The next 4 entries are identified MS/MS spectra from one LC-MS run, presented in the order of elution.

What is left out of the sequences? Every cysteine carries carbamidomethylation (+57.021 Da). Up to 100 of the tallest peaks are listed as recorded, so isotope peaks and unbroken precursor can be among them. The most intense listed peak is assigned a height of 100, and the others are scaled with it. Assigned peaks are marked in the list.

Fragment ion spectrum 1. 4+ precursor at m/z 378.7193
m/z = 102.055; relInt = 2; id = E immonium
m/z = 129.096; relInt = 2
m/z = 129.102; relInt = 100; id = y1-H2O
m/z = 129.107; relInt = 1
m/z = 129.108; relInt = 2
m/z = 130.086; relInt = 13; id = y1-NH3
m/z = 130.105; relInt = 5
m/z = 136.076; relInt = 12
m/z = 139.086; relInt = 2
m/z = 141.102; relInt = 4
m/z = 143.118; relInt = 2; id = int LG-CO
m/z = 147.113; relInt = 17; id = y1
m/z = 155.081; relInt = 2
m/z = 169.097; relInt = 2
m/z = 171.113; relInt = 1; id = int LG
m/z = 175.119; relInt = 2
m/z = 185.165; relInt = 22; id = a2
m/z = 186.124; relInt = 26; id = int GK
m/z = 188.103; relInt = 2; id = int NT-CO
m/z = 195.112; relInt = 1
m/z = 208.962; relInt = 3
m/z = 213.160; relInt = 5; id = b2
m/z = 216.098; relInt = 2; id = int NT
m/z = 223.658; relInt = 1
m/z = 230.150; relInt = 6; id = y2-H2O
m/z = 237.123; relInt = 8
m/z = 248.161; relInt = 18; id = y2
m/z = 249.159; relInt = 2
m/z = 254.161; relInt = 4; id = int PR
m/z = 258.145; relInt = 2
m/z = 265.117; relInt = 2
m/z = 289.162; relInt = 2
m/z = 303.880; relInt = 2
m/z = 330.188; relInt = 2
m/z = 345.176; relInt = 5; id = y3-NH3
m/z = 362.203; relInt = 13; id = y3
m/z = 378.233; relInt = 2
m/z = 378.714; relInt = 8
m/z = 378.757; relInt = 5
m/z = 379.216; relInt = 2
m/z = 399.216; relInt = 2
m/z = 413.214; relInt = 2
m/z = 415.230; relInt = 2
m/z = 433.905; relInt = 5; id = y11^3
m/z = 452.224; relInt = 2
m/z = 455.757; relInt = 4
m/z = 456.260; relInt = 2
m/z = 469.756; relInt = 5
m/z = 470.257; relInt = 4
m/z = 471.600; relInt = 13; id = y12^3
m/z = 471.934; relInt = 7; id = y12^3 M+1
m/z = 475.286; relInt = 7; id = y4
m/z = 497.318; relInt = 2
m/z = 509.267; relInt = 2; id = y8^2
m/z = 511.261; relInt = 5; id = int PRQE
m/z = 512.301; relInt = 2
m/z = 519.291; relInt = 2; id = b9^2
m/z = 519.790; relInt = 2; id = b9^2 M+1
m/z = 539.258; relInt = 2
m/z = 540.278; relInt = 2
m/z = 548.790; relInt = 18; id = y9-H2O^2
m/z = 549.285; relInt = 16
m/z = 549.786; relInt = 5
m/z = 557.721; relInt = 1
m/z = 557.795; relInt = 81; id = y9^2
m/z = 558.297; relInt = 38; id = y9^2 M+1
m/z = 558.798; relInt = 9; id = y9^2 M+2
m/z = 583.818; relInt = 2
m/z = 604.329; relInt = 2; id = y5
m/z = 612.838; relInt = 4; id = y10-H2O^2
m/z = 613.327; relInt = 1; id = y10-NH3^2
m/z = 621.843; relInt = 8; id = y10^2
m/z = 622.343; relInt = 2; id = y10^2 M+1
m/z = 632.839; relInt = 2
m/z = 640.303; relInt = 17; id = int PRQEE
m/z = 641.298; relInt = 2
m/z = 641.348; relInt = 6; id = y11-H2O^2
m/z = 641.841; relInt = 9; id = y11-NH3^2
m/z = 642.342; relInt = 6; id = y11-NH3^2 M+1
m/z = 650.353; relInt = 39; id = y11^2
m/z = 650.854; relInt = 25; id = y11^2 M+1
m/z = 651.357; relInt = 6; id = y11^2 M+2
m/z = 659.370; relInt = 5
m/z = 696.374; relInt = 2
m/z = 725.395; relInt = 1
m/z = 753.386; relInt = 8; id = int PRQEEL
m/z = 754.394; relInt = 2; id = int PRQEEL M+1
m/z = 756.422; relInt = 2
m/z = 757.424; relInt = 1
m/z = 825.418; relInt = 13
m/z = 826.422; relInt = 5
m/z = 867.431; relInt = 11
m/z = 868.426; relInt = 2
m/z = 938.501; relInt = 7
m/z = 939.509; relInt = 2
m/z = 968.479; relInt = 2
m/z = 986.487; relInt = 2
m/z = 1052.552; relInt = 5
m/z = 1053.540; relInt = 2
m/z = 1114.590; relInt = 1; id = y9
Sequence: VLGKPRQEELNTK - 99%

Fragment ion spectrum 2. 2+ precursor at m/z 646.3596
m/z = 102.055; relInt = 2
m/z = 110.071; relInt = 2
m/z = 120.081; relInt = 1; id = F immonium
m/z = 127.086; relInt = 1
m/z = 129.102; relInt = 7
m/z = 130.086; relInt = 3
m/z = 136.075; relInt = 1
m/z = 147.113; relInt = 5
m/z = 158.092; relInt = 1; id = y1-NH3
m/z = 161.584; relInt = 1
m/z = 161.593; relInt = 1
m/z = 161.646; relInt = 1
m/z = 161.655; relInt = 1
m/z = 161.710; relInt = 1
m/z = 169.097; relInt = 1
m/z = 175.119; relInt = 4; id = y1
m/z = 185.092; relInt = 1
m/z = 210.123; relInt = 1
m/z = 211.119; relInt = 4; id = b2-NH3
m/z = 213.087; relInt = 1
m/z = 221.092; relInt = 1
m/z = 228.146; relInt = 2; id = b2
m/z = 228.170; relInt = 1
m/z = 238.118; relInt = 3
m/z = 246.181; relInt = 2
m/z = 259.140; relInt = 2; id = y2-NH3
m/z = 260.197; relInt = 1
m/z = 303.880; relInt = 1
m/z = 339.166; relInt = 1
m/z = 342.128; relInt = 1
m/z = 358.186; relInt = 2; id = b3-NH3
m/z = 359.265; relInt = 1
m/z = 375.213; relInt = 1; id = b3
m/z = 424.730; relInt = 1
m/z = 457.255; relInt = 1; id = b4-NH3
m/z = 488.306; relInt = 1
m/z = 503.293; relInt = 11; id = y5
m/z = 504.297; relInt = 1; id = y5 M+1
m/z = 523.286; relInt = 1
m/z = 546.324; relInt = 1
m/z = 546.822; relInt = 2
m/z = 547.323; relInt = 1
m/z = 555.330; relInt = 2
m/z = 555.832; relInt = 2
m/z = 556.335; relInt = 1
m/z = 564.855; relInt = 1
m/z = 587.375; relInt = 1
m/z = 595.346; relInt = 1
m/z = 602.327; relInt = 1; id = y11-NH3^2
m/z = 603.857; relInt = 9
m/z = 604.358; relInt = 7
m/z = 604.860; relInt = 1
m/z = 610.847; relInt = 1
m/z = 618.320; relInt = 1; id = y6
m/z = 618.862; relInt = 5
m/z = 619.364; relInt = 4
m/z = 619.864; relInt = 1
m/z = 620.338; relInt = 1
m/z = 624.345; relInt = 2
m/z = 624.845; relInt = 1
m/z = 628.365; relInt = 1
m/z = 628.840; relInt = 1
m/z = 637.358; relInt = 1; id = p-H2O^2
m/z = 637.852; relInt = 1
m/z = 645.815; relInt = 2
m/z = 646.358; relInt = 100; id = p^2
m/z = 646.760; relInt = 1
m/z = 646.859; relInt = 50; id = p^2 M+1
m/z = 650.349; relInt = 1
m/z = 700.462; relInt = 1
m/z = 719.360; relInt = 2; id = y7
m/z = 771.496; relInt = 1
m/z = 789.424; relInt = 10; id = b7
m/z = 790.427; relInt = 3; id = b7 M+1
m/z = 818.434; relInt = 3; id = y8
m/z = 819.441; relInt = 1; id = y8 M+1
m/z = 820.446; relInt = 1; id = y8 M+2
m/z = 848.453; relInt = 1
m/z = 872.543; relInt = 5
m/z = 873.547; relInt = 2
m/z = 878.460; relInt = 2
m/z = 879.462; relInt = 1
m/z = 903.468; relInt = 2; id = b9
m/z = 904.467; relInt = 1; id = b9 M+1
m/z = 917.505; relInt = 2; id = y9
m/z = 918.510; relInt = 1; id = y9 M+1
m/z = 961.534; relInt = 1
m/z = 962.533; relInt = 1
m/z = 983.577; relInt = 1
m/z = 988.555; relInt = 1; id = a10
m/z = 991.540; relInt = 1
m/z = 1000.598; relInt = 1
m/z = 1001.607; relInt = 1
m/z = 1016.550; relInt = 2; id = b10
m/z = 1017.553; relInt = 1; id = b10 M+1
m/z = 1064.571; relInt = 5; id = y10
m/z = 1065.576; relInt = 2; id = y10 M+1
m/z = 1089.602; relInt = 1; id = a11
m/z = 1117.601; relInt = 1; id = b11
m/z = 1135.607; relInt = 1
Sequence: ARFVVTDGGITR - 99%

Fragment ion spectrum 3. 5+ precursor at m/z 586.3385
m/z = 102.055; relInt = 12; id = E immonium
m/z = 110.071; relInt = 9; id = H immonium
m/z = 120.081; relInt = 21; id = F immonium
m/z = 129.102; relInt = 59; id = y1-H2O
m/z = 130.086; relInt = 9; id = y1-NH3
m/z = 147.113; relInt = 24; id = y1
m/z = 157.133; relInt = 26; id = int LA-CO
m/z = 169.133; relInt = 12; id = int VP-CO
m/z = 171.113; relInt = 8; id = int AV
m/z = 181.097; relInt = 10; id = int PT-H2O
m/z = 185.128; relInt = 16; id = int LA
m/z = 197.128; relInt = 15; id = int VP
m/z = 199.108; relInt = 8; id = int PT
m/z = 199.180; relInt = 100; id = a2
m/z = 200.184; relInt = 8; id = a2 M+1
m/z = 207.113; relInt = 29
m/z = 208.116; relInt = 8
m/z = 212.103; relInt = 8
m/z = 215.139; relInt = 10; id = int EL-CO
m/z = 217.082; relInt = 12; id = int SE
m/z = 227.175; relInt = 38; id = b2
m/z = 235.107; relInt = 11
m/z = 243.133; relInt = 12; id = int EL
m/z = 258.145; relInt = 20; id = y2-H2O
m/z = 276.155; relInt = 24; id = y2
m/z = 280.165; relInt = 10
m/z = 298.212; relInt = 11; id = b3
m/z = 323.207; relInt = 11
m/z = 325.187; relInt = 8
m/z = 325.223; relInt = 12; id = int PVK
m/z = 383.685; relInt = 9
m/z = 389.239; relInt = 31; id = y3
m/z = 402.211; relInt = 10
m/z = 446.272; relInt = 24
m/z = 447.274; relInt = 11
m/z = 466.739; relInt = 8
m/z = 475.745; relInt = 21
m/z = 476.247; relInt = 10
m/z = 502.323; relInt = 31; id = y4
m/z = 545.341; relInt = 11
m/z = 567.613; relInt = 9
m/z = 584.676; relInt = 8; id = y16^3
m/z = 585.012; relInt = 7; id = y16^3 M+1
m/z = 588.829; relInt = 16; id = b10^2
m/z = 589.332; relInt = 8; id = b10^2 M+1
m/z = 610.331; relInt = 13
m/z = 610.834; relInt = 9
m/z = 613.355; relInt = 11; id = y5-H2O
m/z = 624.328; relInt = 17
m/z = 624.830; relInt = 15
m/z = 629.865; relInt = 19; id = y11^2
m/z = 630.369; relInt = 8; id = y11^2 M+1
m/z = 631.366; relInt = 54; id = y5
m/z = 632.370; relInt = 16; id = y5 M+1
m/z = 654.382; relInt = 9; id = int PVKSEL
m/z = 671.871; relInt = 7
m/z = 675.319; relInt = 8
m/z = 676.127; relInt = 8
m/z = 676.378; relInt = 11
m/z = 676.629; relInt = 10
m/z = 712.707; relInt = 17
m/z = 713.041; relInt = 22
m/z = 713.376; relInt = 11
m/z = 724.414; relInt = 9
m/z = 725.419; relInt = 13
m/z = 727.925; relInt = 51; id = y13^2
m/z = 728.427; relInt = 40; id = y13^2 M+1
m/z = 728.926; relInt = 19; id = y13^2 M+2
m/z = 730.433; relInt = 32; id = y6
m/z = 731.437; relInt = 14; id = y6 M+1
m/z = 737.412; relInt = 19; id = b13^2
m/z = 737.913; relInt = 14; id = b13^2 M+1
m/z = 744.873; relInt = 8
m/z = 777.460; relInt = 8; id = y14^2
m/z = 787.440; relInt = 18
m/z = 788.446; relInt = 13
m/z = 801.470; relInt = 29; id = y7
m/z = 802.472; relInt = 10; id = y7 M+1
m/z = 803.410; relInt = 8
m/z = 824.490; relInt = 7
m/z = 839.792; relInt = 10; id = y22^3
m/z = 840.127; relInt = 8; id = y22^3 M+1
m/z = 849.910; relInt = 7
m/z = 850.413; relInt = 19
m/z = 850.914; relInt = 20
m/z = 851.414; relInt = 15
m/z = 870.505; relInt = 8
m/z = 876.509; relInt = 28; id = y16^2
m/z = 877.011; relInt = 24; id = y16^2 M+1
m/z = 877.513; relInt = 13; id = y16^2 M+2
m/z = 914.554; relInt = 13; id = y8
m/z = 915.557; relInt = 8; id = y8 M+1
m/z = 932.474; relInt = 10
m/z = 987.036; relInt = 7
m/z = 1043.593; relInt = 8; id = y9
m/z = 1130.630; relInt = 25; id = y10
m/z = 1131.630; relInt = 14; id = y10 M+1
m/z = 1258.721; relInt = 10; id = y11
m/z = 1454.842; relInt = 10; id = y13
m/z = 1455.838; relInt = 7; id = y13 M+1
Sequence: LLALSHEHKFPTVPVKSELAVEILEK - 99%

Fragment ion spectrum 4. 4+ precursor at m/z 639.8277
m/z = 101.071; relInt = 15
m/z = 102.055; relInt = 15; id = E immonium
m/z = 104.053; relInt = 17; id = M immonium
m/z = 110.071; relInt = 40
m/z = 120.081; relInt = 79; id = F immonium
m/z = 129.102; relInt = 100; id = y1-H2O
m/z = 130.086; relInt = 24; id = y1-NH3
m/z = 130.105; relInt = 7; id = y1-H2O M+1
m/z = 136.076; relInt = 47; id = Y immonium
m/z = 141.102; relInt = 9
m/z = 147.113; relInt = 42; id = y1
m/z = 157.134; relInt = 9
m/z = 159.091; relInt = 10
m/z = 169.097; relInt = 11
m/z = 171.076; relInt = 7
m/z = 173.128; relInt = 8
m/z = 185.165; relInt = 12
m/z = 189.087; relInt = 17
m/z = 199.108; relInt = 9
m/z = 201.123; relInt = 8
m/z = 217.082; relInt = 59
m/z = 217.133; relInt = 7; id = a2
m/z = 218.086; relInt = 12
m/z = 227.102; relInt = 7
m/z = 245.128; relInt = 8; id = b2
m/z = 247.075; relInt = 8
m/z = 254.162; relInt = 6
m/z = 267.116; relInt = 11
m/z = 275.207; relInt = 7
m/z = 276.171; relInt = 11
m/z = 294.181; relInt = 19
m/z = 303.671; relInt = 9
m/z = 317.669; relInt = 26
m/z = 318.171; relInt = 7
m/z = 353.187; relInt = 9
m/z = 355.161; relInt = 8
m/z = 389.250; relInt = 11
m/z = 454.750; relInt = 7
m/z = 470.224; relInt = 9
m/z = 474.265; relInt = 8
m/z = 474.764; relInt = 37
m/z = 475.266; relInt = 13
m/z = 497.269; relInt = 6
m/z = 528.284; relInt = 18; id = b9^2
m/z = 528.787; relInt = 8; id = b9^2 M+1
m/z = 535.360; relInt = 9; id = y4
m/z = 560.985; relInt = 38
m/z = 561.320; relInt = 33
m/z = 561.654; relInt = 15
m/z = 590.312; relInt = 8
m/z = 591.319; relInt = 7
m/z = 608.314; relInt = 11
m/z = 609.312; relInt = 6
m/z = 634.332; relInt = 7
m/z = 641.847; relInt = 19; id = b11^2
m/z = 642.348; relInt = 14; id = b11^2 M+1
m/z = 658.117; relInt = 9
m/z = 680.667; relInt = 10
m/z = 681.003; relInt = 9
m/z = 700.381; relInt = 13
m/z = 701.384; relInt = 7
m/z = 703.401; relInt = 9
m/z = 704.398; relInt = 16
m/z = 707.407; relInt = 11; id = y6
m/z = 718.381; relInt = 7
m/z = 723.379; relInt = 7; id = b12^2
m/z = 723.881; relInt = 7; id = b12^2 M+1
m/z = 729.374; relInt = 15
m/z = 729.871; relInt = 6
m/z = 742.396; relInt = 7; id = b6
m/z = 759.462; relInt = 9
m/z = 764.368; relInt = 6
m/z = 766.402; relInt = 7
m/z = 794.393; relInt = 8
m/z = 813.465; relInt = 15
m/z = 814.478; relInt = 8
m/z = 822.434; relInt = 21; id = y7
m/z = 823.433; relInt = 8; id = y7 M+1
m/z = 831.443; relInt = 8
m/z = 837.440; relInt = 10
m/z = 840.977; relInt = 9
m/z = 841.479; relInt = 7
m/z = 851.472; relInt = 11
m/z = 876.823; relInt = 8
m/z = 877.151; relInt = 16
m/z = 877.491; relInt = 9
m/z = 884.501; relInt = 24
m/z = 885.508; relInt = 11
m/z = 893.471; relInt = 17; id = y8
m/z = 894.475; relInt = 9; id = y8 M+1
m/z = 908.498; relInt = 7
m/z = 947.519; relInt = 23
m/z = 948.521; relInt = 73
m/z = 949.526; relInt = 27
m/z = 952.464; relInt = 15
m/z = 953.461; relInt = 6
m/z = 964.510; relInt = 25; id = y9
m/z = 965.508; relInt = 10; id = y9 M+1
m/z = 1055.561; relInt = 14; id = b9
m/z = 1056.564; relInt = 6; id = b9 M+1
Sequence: FPNRLNLEAINYM(+15.99)AADGDFKIK - 99%

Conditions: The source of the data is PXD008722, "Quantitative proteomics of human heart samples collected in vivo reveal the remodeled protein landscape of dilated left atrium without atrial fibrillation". The specimen is from Homo sapiens. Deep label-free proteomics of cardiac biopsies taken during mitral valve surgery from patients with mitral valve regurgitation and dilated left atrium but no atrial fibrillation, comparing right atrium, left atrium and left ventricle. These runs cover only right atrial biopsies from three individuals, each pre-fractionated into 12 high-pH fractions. Proteolysis was carried out with trypsin. These are HCD spectra acquired on Q Exactive.